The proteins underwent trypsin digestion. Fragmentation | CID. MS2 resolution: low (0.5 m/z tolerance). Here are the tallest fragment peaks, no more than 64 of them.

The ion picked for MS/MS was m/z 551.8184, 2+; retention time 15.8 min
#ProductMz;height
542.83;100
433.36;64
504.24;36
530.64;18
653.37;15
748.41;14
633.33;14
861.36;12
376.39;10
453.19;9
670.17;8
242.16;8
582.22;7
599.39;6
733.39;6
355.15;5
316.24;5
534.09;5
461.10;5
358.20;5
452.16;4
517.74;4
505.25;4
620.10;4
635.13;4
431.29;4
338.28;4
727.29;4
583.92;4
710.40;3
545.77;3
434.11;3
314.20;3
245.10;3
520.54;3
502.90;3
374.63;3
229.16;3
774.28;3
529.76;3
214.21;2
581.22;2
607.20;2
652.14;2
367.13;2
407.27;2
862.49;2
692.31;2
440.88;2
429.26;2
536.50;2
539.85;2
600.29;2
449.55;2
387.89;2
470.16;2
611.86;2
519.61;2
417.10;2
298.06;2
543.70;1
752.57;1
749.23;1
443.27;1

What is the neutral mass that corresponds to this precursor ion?
1101.622 Da, obtained as 2 × (m/z − 1.00728).

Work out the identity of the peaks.
542.83 [prec-H2O²⁺], 433.36 [y2], 504.24 [y3], 653.37 [b6-NH3], 748.41 [y5], 633.33 [y4], 861.36 [y6], 376.39 [y1], 453.19 [b4-NH3], 242.16 [b2], 582.22 [b5-NH3], 599.39 [b5], 355.15 [b3], 358.20 [y1-H2O], 452.16 [b4-H2O], 505.25 [y3 13C], 338.28 [b3-NH3], 727.29 [b7], 710.40 [b7-NH3], 214.21 [a2], 581.22 [b5-H2O], 862.49 [y6 13C], 600.29 [b5 13C], 749.23 [y5 13C]

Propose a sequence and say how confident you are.
QILDEAGK(+229.16) (confidence 0.99)

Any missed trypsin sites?
Zero missed sites.

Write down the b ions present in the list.
b2, b3, b5 and b7.